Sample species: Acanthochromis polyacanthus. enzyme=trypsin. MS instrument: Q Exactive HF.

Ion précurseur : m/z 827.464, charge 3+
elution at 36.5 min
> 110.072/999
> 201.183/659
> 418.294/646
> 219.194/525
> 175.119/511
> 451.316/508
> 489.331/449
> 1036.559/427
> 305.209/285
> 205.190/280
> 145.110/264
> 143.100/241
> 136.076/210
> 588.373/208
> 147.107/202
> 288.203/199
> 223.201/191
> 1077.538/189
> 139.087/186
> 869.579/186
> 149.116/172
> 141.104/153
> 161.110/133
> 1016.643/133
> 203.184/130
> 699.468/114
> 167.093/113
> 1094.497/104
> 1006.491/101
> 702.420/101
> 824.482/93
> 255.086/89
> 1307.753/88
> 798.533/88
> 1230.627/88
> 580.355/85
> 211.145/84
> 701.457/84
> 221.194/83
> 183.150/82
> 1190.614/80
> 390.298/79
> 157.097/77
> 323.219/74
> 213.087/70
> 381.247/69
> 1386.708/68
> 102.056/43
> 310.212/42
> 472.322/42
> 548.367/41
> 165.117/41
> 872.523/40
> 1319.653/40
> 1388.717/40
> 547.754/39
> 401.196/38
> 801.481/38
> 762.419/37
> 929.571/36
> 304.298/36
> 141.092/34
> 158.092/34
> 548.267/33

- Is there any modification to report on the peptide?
  Yes, it has an iTRAQ 8-plex tag on the N-terminus and an iTRAQ 8-plex tag on K17.

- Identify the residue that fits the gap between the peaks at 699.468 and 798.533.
  With a residue mass of 99.068, valine (V) matches the gap of 99.065.

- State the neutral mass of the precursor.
  2479.370 Da, found by subtracting 1.00728 from the m/z and multiplying the difference by 3.

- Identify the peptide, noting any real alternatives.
  (+304.21)-LAPIVAFYAGHPDMLEK(+304.21) (0.99)

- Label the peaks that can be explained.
  102.056: Imm-E | 110.072: Imm-H | 136.076: Imm-Y | 305.209: tag ion | 310.212: internal-PIV | 381.247: internal-APIV | 390.298: a1 | 418.294: b1 | 451.316: y1 | 489.331: b2 | 580.355: y2 | 699.468: b4 | 798.533: b5 | 824.482: y4 | 869.579: b6 | 1016.643: b7 | 1036.559: y6 | 1230.627: y8 | 1307.753: b10

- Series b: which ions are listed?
  b1, b2, b4, b5, b6, b7 and b10.